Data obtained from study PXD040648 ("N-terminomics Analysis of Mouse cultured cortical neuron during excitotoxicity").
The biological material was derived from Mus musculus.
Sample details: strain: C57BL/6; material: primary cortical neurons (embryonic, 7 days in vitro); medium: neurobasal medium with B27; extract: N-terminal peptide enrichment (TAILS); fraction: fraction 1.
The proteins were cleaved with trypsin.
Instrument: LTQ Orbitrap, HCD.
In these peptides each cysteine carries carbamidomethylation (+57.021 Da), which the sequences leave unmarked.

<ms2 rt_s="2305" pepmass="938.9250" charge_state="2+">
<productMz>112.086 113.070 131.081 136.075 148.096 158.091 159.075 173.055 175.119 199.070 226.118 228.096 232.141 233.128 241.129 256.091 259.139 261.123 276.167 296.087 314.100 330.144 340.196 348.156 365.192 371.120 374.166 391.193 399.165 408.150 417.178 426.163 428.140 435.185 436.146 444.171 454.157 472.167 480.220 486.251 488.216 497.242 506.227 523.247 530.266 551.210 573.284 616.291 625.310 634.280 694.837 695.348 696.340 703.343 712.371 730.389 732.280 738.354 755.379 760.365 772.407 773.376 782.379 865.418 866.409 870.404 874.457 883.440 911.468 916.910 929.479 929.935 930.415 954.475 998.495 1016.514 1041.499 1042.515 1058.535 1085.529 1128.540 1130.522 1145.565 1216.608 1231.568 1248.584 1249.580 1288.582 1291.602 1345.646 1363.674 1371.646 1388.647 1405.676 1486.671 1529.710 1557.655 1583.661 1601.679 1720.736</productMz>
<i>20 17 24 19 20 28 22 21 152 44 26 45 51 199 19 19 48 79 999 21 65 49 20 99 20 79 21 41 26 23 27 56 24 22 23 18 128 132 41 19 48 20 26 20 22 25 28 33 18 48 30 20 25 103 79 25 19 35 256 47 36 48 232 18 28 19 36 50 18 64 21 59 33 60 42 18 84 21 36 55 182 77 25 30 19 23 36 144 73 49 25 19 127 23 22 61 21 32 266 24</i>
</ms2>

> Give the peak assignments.
mz,ion
175.119,y1 +R
276.167,y2 +T
391.193,y3 +D
772.407,y6 +PQR
486.251,y8²⁺ +AQ
1058.535,y9 +S
1145.565,y10 +S
573.284,y10²⁺
1405.676,y12 +PY
703.343,y12²⁺
782.379,y14²⁺ +GT
199.070,b2 +(pyro)-QS
314.100,b3 +D
371.120,b4 +G
472.167,b5 +T
732.280,b7 +PY
1601.679,b15
158.091,y1-NH3
259.139,y2-NH3
374.166,y3-NH3
530.266,y4-NH3
755.379,y6-NH3
883.440,y7-NH3
954.475,y8-NH3
1041.499,y9-NH3
1128.540,y10-NH3
1291.602,y11-NH3
1388.647,y12-NH3
694.837,y12-NH3²⁺
773.376,y14-H2O²⁺
296.087,b3-H2O
454.157,b5-H2O
551.210,b6-H2O
1583.661,b15-H2O
444.171,a5
930.415,precursor-NH3²⁺
131.081,int(GT-CO)
159.075,int(GT)
173.055,int(DG)
226.118,int(QP)
233.128,int(PY-CO)
261.123,int(PY)
330.144,int(PYS-H2O)
348.156,int(PYS)
435.185,int(PYSS)
506.227,int(PYSSA)
634.280,int(PYSSAQ)
112.086,R-NH3 immonium
136.075,Y immonium

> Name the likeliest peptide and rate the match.
(pyro)-QSDGTPYSSAQPQRDTR
Probability correct: 99%

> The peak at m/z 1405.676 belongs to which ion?
You are looking at y12 at m/z 1405.676, which corresponds to the last 12 residues (PYSSAQPQRDTR), charge 1+.